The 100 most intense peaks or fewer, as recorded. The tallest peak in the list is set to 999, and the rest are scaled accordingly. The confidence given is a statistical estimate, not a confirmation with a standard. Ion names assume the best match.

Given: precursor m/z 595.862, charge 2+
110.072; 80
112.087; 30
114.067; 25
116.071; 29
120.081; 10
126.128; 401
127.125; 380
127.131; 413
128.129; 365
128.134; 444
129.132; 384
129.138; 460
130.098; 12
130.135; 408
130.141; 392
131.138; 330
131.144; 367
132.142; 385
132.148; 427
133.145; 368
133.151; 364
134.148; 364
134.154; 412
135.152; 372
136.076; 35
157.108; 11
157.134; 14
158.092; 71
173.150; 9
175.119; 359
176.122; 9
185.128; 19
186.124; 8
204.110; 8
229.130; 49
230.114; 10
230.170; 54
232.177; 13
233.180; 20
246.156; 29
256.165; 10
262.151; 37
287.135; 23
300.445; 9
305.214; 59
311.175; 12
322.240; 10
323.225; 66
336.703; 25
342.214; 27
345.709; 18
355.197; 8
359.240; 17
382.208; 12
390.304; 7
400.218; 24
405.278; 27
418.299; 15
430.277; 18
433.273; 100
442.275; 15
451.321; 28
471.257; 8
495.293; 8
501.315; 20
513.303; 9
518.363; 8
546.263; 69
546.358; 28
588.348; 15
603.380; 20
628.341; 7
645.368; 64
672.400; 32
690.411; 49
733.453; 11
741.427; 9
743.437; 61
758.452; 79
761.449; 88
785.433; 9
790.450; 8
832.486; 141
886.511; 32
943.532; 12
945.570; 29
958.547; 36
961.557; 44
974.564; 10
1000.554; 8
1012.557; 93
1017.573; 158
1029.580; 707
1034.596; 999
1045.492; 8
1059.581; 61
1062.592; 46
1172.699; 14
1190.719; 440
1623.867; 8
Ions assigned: 112.087 [imm(R-NH3)], 126.128 [tag reporter], 127.125 [tag reporter], 127.131 [tag reporter], 128.129 [tag reporter], 128.134 [tag reporter], 129.132 [tag reporter], 129.138 [tag reporter], 130.135 [tag reporter], 130.141 [tag reporter], 131.138 [tag reporter], 131.144 [tag reporter], 132.142 [tag reporter], 132.148 [tag reporter], 133.145 [tag reporter], 133.151 [tag reporter], 134.148 [tag reporter], 134.154 [tag reporter], 135.152 [tag reporter], 157.108 [y1-H2O+], 158.092 [y1-NH3+], 175.119 [y1+], 176.122 [y1+ 13C], 229.130 [y2-NH3+], 230.114 [internal-SAA], 246.156 [y2+], 256.165 [internal-AAL], 287.135 [internal-GSAA], 305.214 [intact tag], 342.214 [y3-NH3+], 359.240 [y3+], 405.278 [a1+], 430.277 [y4+], 433.273 [b1+], 501.315 [y5+], 518.363 [a2+], 546.358 [b2+], 588.348 [y6+], 603.380 [b3+], 628.341 [y7-NH3+], 645.368 [y7+], 672.400 [b4-H2O+], 690.411 [b4+], 733.453 [a5+], 741.427 [y8-NH3+], 743.437 [b5-H2O+], 758.452 [y8+], 761.449 [b5+], 832.486 [b6+], 945.570 [b7+], 1190.719 [p+]
Rank 1: (+304.21)-QLGSAALAR
Est. probability: 99%
Mods: a TMTpro tag on the N-terminus; Formula: C45[13C]7H92N14[15N]2O15; Matched intensity: 75%; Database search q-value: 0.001; Taxon: Homo sapiens; Precursor neutral mass: 1189.709 Da; Order not shown by the fragments: none

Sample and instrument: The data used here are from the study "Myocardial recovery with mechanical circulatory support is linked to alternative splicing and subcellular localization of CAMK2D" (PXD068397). The sample derives from Homo sapiens. enzyme=trypsin. These spectra were measured on Q Exactive HF-X. Note that fragments of known charge are reported as if singly charged.